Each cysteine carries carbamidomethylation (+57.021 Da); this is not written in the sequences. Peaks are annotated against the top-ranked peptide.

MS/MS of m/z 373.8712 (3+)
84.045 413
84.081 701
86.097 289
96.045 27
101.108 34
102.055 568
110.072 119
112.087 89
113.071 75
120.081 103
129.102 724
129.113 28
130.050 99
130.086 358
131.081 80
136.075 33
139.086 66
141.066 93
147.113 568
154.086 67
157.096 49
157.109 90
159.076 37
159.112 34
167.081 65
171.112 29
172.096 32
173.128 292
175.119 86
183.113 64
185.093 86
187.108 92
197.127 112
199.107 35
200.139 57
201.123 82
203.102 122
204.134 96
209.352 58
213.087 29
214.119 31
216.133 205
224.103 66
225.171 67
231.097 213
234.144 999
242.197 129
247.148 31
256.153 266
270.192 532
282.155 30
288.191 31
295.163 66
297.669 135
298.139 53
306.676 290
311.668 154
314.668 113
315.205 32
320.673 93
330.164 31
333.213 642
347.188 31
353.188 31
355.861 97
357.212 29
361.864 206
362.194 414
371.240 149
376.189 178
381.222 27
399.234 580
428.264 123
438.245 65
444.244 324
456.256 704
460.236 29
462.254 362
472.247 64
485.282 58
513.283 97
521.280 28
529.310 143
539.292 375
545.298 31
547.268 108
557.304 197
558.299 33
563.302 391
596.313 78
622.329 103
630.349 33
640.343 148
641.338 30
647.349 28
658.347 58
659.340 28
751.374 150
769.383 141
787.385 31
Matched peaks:
immonium E-H2O	84.045
immonium K-NH3	84.081
immonium L/I	86.097
immonium K	101.108
immonium E	102.055
immonium R-NH3	112.087
y1-H2O+	129.102
a1+	129.113
y1-NH3+	130.086
int GT-CO	131.081
int GT-H2O	141.066
y1+	147.113
int GT	159.076
int VS-CO	159.112
int TT-H2O	185.093
int VS	187.108
int TT	203.102
int TE-H2O	213.087
y2-H2O+	216.133
int TE	231.097
y2+	234.144
a2+	242.197
b2+	270.192
y5++	282.155
y3-H2O+	315.205
b6-H2O++	320.673
int TEV	330.164
y3+	333.213
a3+	371.240
b3-H2O+	381.222
b3+	399.234
a4+	428.264
b4-H2O+	438.245
y4-H2O+	444.244
b4+	456.256
y4+	462.254
a5+	529.310
b5-H2O+	539.292
b5+	557.304
y5+	563.302
b6-H2O+	640.343
b6+	658.347
b7-H2O+	769.383
b7+	787.385
Top candidate: RLEGTTEVSK, probability 0.99
Molecular formula: C46H82N14O18
Monoisotopic mass: 1118.5932 Da
Precursor mass error: -1.2 ppm
Share of listed intensity explained: 69%
From protein: Large ribosomal subunit protein bL35 (rpmI, A0A9R0UBB5)

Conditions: Sample species: Amycolatopsis mediterranei S699. Conditions of this sample: material: cells. Digestion was done with trypsin. For these measurements the instrument was Q Exactive.